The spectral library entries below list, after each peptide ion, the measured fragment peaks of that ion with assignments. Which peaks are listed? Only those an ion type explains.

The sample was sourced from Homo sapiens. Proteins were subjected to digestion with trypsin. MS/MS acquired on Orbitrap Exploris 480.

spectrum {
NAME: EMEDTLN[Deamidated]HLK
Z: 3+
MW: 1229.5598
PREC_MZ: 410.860
m/z & intensità & assegnazione \\
102.055 & 100 & a_1 \\
104.053 & 46 & M immonium \\
110.071 & 56 & H immonium \\
129.102 & 78 & y_1-H2O \\
130.086 & 47 & y_1-NH3 \\
147.113 & 71 & y_1 \\
189.087 & 18 & internal DT-CO \\
199.071 & 29 & internal DT-H2O \\
217.081 & 26 & internal DT \\
233.095 & 26 & a_2 \\
243.079 & 21 & b_2-H2O \\
251.150 & 19 & internal HL \\
253.093 & 39 & internal N[Deamidated]H \\
260.197 & 35 & y_2 \\
313.188 & 15 & y_5^2 \\
363.708 & 17 & y_6^2 \\
366.178 & 44 & internal LN[Deamidated]H \\
397.256 & 41 & y_3 \\
476.741 & 32 & y_8-H2O^2 \\
494.272 & 17 & y_4-H2O \\
512.282 & 77 & y_4 \\
625.369 & 44 & y_5 \\
726.414 & 22 & y_6 \\
841.444 & 14 & y_7 \\
}
ID confidence: very high

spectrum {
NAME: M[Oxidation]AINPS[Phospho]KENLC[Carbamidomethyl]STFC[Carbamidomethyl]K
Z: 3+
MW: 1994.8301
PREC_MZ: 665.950
m/z & intensità & assegnazione \\
120.081 & 59 & F immonium \\
129.102 & 100 & y_1-H2O \\
130.086 & 25 & y_1-NH3 \\
133.043 & 40 & C(cam) immonium \\
147.113 & 48 & y_1 \\
191.085 & 72 & a_2 \\
219.080 & 66 & b_2 \\
307.143 & 72 & y_2 \\
332.164 & 56 & b_3 \\
454.213 & 29 & y_3 \\
541.224 & 44 & b_9^2 \\
642.291 & 59 & y_5 \\
678.306 & 32 & y_11-H3PO4^2 \\
726.834 & 34 & y_12-H3PO4^2 \\
727.333 & 38 & y_12-H3PO4^2 isotope \\
783.856 & 28 & y_13-H3PO4^2 \\
802.320 & 86 & y_6 \\
915.406 & 27 & y_7 \\
1029.447 & 36 & y_8 \\
1158.491 & 25 & y_9 \\
}
ID confidence: very high